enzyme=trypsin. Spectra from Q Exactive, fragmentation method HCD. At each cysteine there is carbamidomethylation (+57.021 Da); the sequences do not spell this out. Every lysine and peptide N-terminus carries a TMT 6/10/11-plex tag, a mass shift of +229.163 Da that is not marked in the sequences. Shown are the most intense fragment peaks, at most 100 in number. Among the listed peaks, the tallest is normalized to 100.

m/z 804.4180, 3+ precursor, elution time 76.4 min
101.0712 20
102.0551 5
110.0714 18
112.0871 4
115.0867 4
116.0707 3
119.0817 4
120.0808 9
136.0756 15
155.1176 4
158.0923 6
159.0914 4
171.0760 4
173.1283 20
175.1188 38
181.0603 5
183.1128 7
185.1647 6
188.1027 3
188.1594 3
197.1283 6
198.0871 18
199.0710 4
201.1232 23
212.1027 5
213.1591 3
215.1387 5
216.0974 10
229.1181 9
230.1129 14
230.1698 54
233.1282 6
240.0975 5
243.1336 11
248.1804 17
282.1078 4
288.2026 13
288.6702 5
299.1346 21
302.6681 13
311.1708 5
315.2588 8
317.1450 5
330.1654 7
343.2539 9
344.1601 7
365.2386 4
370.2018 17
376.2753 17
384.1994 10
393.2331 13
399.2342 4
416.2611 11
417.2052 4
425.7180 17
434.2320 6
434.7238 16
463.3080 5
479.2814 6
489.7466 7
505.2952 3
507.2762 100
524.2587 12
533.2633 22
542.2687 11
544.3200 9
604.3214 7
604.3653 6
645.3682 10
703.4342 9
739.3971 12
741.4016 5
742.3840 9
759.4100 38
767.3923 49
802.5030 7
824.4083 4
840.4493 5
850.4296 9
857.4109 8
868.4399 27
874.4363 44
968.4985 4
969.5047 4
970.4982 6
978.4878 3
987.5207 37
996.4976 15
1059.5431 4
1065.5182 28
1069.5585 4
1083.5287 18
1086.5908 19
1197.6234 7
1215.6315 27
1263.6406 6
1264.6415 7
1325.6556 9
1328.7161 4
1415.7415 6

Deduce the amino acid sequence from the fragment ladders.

Neutral mass 2410.232 Da (precursor m/z 804.4180, 3+).

y ladder, starting at 19.018 for water plus a proton, read from the C-terminus:
y1 175.1188: +156.1010 = R
y2 288.2026: +113.0838 = L/I
y3 416.2611: +128.0585 = Q
y4 544.3200: +128.0589 = Q
y5 645.3682: +101.0482 = T
y6 759.4100: +114.0418 = N
y7 874.4363: +115.0263 = D
y8 987.5207: +113.0844 = L/I
y9 1086.5908: +99.0701 = V
y10 1215.6315: +129.0407 = E
y11 1328.7161: +113.0846 = L/I
y12 1415.7415: +87.0254 = S
Delta (MH+ - last y): 995.50 = unidentified residues

Series: b; read from: N-terminus; start: a proton (1.007):
b1 393.2331: +392.2258 = Y with the terminal +229.16
b2 507.2762: +114.0431 = N
b4 767.3923: +260.1161 = maybe L/I + M(+15.99), or P + Y; order not shown
b5 868.4399: +101.0476 = T
b6 996.4976: +128.0577 = Q
b7 1083.5287: +87.0311 = S
b9 1325.6556: +242.1269 = maybe E + L/I; order not shown

Result: YN{260.1161}TQSLEVLDNTQQLR, incomplete where a mass is shown. Read L as L or I.

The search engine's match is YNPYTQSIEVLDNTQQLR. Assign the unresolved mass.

PY accounts for the 260.1161 gap (calc. 260.116).
The peptide's calculated mass is 2410.233 Da.

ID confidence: 0.99
Matched peaks: {"101.0712": "imm. Q", "102.0551": "imm. E", "112.0871": "imm. R-NH3", "136.0756": "imm. Y", "158.0923": "y1-NH3", "173.1283": "int. SI-CO", "175.1188": "y1", "183.1128": "int. SI-H2O", "185.1647": "int. VL-CO", "188.1027": "int. QS-CO", "198.0871": "int. QS-H2O", "201.1232": "int. SI", "212.1027": "int. NP", "213.1591": "int. VL", "215.1387": "int. IE-CO", "216.0974": "int. QS", "229.1181": "int. EV", "230.1129": "int. TQ", "230.1698": "whole tag", "243.1336": "int. IE", "288.2026": "y2", "299.1346": "int. TQS-H2O", "317.1450": "int. TQS", "330.1654": "int. SIE", "365.2386": "a1", "393.2331": "b1", "399.2342": "y3-NH3", "416.2611": "y3", "479.2814": "a2", "507.2762": "b2", "544.3200": "y4", "645.3682": "y5", "739.3971": "a4", "741.4016": "y6-H2O", "742.3840": "y6-NH3", "759.4100": "y6", "767.3923": "b4", "840.4493": "a5", "850.4296": "b5-H2O", "857.4109": "y7-NH3", "868.4399": "b5", "874.4363": "y7", "968.4985": "a6", "969.5047": "y8-H2O", "970.4982": "y8-NH3", "978.4878": "b6-H2O", "987.5207": "y8", "996.4976": "b6", "1065.5182": "b7-H2O", "1069.5585": "y9-NH3", "1083.5287": "b7", "1086.5908": "y9", "1197.6234": "y10-H2O", "1215.6315": "y10", "1325.6556": "b9", "1328.7161": "y11", "1415.7415": "y12"}